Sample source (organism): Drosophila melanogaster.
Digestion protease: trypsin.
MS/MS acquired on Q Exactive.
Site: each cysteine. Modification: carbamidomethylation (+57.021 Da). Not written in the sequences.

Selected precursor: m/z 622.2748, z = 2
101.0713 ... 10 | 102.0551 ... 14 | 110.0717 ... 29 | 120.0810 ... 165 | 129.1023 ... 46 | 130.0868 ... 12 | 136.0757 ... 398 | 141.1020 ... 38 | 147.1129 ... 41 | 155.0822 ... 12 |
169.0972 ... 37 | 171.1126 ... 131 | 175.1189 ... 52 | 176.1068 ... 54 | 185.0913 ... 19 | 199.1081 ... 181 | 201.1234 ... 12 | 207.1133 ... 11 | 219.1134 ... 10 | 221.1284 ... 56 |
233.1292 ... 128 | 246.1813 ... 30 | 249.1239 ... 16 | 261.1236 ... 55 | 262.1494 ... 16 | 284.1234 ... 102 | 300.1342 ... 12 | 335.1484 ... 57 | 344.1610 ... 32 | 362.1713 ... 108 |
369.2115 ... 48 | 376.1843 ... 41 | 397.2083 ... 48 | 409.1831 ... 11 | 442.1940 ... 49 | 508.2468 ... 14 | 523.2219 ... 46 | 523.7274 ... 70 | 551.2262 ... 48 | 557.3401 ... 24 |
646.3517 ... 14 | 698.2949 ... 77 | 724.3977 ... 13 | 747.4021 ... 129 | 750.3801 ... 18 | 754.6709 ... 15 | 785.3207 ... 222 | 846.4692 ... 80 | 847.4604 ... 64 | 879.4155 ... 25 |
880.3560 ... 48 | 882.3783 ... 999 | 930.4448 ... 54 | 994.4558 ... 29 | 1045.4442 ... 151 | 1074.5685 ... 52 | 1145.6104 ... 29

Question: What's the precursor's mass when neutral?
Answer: 1242.535 Da, where the mass equals 2 times (m/z − 1.00728).

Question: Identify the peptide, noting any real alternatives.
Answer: TPYPSFSECR (prob. 99%)

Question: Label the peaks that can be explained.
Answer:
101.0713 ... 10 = ? | 102.0551 ... 14 = imm(E) | 110.0717 ... 29 = ? | 120.0810 ... 165 = imm(F) | 129.1023 ... 46 = ? | 130.0868 ... 12 = ? | 136.0757 ... 398 = imm(Y) | 141.1020 ... 38 = ? | 147.1129 ... 41 = ? | 155.0822 ... 12 = ? |
169.0972 ... 37 = ? | 171.1126 ... 131 = a2 | 175.1189 ... 52 = y1 | 176.1068 ... 54 = ? | 185.0913 ... 19 = int. PS | 199.1081 ... 181 = b2 | 201.1234 ... 12 = ? | 207.1133 ... 11 = ? | 219.1134 ... 10 = ? | 221.1284 ... 56 = ? |
233.1292 ... 128 = int. PY-CO | 246.1813 ... 30 = ? | 249.1239 ... 16 = ? | 261.1236 ... 55 = int. PY | 262.1494 ... 16 = ? | 284.1234 ... 102 = ? | 300.1342 ... 12 = ? | 335.1484 ... 57 = y2 | 344.1610 ... 32 = b3-H2O | 362.1713 ... 108 = b3 |
369.2115 ... 48 = ? | 376.1843 ... 41 = ? | 397.2083 ... 48 = ? | 409.1831 ... 11 = ? | 442.1940 ... 49 = ? | 508.2468 ... 14 = ? | 523.2219 ... 46 = y8²⁺ | 523.7274 ... 70 = ? | 551.2262 ... 48 = y4 | 557.3401 ... 24 = ? |
646.3517 ... 14 = ? | 698.2949 ... 77 = y5 | 724.3977 ... 13 = ? | 747.4021 ... 129 = ? | 750.3801 ... 18 = ? | 754.6709 ... 15 = ? | 785.3207 ... 222 = y6 | 846.4692 ... 80 = ? | 847.4604 ... 64 = ? | 879.4155 ... 25 = ? |
880.3560 ... 48 = ? | 882.3783 ... 999 = y7 | 930.4448 ... 54 = ? | 994.4558 ... 29 = ? | 1045.4442 ... 151 = y8 | 1074.5685 ... 52 = ? | 1145.6104 ... 29 = ?

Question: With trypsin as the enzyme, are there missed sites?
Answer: Missed cleavages: none.

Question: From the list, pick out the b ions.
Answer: b2 and b3.